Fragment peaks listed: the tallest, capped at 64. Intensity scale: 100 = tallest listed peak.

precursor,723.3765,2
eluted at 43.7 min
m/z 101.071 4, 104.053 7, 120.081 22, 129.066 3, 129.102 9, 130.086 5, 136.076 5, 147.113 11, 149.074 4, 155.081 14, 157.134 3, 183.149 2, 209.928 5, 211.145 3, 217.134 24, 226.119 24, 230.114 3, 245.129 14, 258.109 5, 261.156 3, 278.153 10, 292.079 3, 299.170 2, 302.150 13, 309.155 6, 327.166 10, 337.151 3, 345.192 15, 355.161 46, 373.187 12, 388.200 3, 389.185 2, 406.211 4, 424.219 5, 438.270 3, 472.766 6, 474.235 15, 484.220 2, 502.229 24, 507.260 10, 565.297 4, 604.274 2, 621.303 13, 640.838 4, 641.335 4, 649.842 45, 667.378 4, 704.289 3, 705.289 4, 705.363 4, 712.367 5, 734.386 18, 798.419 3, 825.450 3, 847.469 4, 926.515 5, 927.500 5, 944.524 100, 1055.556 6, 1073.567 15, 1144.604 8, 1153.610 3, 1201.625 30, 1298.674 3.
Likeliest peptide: FPGAEPILNTQMK (confidence 99%)
Elemental formula: C65H104N16O19S
Theoretical neutral mass: 1444.7384 Da
Precursor error: +0.0 ppm
Cleavages seen: 12 of 12
Observed mass: 1444.738 Da
Order taken from the database: none
Assignments: 944.524 is y8+; 355.161 is int PGAE; 649.842 is y12++; 1201.625 is y11+; 217.134 is a2+; 226.119 is int PGA; 502.229 is b5+; 120.081 is imm. F; 734.386 is y6+; 474.235 is a5+; 1073.567 is y9+; 345.192 is a4+; 245.129 is b2+; 155.081 is int PG; 621.303 is y5+; 302.150 is b3+; 373.187 is b4+; 147.113 is y1+; 507.260 is y4+; 278.153 is y2+; 129.102 is y1-H2O+; 1144.604 is y10+; 104.053 is imm. M; 1055.556 is y9-H2O+; 472.766 is y8++; 927.500 is y8-NH3+; 130.086 is y1-NH3+; 712.367 is b7+; 926.515 is y8-H2O+; 258.109 is int GAE; 641.335 is y12-NH3++; 667.378 is int PILNTQ; 406.211 is y3+; 101.071 is imm. Q; 847.469 is y7+; 640.838 is y12-H2O++; 565.297 is int PGAEPI; 230.114 is int TQ; 129.066 is int GA; 825.450 is b8+; 211.145 is int PI; 1298.674 is y12+; 438.270 is int PILN; 388.200 is y3-H2O+; 183.149 is int PI-CO; 604.274 is y5-NH3+; 484.220 is b5-H2O+; 389.185 is y3-NH3+

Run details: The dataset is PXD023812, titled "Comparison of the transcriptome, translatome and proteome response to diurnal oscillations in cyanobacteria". Sampled organism(s): Synechocystis sp. PCC 6803 substr. GT-I. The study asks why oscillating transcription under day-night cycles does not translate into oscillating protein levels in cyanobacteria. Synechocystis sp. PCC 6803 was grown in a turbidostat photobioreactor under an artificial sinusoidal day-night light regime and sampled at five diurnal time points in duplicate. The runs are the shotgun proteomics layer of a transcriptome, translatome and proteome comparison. The sample: strain: PCC 6803 substrain GT-I; material: cells; medium: BG-11; setting: turbidostat photobioreactor, artificial day-night light regime, 7% CO2. The digest was prepared with trypsin. Acquisition details: instrument Q Exactive HF, fragmentation HCD.